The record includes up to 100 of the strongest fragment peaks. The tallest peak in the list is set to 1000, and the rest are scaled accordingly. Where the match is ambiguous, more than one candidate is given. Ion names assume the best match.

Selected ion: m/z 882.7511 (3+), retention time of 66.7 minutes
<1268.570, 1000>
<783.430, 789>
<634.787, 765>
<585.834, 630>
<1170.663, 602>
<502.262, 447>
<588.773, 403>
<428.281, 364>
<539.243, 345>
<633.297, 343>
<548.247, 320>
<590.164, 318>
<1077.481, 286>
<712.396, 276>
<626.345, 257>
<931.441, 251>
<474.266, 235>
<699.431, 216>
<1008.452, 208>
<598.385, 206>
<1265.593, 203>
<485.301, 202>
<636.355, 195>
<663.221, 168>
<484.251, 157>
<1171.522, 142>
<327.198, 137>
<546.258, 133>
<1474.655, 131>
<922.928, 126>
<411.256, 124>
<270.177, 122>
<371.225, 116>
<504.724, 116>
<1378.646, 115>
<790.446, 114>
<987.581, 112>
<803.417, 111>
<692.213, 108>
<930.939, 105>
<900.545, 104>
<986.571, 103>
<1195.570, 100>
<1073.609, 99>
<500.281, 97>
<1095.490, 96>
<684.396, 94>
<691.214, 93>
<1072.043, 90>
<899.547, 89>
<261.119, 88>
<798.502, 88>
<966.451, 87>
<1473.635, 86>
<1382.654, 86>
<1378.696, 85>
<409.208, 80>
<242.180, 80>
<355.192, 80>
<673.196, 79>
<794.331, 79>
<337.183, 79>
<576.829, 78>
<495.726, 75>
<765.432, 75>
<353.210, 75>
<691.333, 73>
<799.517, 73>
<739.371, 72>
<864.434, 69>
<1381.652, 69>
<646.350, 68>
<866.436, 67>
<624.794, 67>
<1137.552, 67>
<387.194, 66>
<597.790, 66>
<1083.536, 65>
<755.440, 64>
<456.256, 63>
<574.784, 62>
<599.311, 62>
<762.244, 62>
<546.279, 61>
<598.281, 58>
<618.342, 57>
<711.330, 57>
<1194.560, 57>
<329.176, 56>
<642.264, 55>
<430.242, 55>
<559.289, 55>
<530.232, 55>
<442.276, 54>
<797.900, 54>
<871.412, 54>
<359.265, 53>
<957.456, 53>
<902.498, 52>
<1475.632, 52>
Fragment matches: [(409.208, "y3 +FDK"), (546.258, "y4 +H"), (504.724, "y7^2 +FWE"), (1171.522, "y8 +Y"), (1268.570, "y9 +P"), (634.787, "y9^2"), (1381.652, "y10 +L"), (691.333, "y10^2"), (794.331, "b6"), (1008.452, "b8 +TL"), (1095.490, "b9 +S"), (548.247, "b9^2"), (1194.560, "b10 +V"), (597.790, "b10^2"), (1265.593, "b11 +A"), (633.297, "b11^2"), (1378.696, "b12 +L"), (495.726, "b8-18^2"), (1077.481, "b9-18"), (539.243, "b9-18^2"), (588.773, "b10-18^2"), (624.794, "b11-17^2"), (371.225, "internal LSVA"), (1382.654, "y10 M+1")]
ID: [+57.0215]-KYSNEDTLSVALPYFWEHFDK (20%); else KYSNE[+57.0215]DTLSVALPYFWEHFDK (15%); else KYSNED[+57.0215]TLSVALPYFWEHFDK (15%); else K[+57.0215]YSNEDTLSVALPYFWEHFDK (5%); else something else (45%)
Observed mass: 2645.231 Da

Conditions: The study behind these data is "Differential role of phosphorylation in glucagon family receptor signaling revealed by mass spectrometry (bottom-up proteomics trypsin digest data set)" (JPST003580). organism=Homo sapiens. Conditions of this sample: strain: FreeStyle 293-F; material: cells; treatment: vehicle (DMSO); time: 10 min. Digestion protease: trypsin.